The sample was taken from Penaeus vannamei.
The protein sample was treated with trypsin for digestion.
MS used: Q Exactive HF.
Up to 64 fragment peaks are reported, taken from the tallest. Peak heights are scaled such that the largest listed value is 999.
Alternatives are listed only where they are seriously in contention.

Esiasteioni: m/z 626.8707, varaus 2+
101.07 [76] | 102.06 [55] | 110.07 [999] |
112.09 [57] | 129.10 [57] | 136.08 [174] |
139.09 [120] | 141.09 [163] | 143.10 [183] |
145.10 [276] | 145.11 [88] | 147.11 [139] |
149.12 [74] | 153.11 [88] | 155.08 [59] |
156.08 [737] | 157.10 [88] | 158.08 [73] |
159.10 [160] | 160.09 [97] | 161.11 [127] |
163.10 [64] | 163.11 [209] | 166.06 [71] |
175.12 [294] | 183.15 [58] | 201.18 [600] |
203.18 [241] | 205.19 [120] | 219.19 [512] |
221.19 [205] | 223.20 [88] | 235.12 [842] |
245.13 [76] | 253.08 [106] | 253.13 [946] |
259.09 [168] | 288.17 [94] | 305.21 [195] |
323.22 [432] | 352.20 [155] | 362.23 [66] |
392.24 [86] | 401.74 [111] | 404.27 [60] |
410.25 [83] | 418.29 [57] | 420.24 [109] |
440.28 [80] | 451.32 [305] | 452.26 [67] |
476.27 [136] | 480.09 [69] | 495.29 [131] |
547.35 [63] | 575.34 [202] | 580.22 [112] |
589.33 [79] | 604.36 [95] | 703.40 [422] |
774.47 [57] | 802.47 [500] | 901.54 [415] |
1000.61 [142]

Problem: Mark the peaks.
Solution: imm(Q) 101.07, imm(H) 110.07, y1+ 156.08, y2-H2O+ 235.12, y2+ 253.13, b2+ 476.27, a3+ 547.35, b3+ 575.34, b4+ 703.40, b5+ 802.47, b6+ 901.54, b7+ 1000.61

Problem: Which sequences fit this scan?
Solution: [iTRAQ8plex]-GNVQVVVPH
How sure: 0.99